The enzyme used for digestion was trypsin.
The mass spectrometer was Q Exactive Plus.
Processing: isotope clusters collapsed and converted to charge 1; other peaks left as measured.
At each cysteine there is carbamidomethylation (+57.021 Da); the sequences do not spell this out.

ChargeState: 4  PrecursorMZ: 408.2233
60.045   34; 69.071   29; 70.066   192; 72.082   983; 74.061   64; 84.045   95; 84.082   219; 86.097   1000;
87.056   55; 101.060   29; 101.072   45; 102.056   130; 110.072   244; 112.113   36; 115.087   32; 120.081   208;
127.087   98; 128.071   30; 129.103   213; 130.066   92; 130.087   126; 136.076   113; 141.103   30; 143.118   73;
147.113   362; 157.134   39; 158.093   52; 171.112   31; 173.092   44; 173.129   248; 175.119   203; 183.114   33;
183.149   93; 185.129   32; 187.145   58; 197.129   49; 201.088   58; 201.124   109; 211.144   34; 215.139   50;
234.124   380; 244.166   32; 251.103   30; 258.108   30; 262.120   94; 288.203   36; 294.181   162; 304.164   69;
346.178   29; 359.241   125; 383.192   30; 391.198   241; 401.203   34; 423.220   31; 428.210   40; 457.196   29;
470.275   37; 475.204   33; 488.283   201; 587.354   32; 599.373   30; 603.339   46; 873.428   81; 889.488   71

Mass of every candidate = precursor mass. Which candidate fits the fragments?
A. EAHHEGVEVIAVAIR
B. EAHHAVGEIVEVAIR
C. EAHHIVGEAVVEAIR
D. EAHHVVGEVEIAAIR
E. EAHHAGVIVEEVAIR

(C)
Matched b and y ions by option: 5 for A, 7 for B, 9 for C, 5 for D and 7 for E.

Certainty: 99%
Labelled peaks: 86.097 (L/I immonium); 72.082 (V immonium); 110.072 (H immonium); 175.119 (y1); 488.283 (y4); 294.181 (y5++); 102.056 (a1); 359.241 (y3); 84.045 (E-H2O immonium); 873.428 (b8); 143.118 (int AV-CO); 201.088 (b2); 158.093 (y1-NH3); 173.092 (a2); 428.210 (b8-H2O++); 157.134 (int AI-CO); 470.275 (y4-H2O); 288.203 (y2); 475.204 (b4); 587.354 (y5); 185.129 (int AI); 171.112 (int AV); 258.108 (int GEA); 457.196 (b4-H2O)